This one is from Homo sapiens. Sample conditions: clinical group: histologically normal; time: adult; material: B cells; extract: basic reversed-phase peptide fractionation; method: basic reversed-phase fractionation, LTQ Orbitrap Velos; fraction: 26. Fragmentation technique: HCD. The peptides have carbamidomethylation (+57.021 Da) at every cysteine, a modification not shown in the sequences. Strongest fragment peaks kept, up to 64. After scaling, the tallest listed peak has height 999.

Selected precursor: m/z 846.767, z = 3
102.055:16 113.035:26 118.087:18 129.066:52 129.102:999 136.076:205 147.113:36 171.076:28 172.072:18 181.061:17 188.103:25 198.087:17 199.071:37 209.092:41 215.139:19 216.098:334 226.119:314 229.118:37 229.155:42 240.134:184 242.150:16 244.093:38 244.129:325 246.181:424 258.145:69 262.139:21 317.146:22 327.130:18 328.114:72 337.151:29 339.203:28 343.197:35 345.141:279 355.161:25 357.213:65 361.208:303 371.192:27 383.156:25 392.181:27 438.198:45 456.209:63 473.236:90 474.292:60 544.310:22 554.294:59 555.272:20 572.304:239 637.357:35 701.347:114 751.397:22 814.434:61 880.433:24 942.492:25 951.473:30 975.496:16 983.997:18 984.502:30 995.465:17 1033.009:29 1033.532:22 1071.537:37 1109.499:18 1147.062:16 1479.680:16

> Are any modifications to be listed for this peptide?
No reportable modification.

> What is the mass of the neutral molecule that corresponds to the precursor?
2537.279 Da, from (m/z − 1.00728) × 3.

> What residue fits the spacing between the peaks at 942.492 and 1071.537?
Gap: 129.045 | Match: glutamate (E) | Residue mass: 129.043

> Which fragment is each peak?
102.06 → imm E
118.09 → y1
136.08 → imm Y
188.10 → a2
198.09 → b2-H2O
199.07 → b2-NH3
216.10 → b2
229.12 → VE internal
229.16 → y2-NH3
240.13 → EK-H2O internal
242.15 → LQ internal
244.09 → NE internal
244.13 → DK internal
246.18 → y2
258.15 → EK internal
317.15 → a3
327.13 → b3-H2O
328.11 → b3-NH3
339.20 → EKV-H2O internal
343.20 → y3-H2O
345.14 → b3
357.21 → EKV internal
361.21 → y3
371.19 → ELQ internal
392.18 → YID internal
456.21 → b4-NH3
473.24 → b4
474.29 → y4
544.31 → a5
554.29 → b5-H2O
572.30 → b5
637.36 → y5
701.35 → b6
751.40 → y6
814.43 → b7
942.49 → b8
951.47 → b16++
984.00 → y16++
984.50 → y16++ 13C
1033.01 → b17++
1033.53 → y17++
1071.54 → b9
1147.06 → b19++

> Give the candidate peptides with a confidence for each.
TNEKVELQELNDRFANYIDKV, high

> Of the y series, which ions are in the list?
y1, y2, y3, y4, y5, y6, y16 and y17.

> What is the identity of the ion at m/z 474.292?
What appears at m/z 474.292 is y4, namely the last 4 residues (IDKV), charge 1+.